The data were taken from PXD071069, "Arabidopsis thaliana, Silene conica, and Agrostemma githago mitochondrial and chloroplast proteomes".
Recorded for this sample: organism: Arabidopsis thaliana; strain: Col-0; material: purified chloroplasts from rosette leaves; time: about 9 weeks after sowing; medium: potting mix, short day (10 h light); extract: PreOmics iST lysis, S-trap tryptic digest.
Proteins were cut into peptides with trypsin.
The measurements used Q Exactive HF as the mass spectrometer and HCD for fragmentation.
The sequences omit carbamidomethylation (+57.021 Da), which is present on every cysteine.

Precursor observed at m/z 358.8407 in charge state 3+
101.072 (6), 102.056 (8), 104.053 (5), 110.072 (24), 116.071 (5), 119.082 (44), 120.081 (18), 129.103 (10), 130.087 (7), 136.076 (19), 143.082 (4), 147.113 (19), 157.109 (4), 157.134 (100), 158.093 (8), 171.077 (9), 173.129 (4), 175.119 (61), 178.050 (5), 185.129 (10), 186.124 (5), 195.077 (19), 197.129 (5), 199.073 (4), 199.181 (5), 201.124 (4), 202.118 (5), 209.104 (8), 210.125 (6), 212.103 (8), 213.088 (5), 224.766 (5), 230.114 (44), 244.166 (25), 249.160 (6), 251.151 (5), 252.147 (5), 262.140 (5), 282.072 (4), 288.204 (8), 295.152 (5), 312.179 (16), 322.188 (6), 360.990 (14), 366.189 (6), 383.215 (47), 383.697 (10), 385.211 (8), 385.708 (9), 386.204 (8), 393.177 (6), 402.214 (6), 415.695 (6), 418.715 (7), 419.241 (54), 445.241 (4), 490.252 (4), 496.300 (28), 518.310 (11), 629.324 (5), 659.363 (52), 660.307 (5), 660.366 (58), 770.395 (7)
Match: M[Oxidation]LHEEMIR
Confidence in the match: 70%
Runners-up: none in contention
Neutral mass: 1073.500 Da
Fragment assignments:
m/z 175.12: y1
m/z 419.24: y3
m/z 110.07: imm H
m/z 288.20: y2
m/z 158.09: y1-NH3
m/z 102.06: imm E
m/z 402.21: y3-NH3
m/z 210.13: y3++
m/z 660.31: y5-NH3
m/z 197.13: b2-CH4SO
m/z 104.05: imm M
m/z 157.11: y1-H2O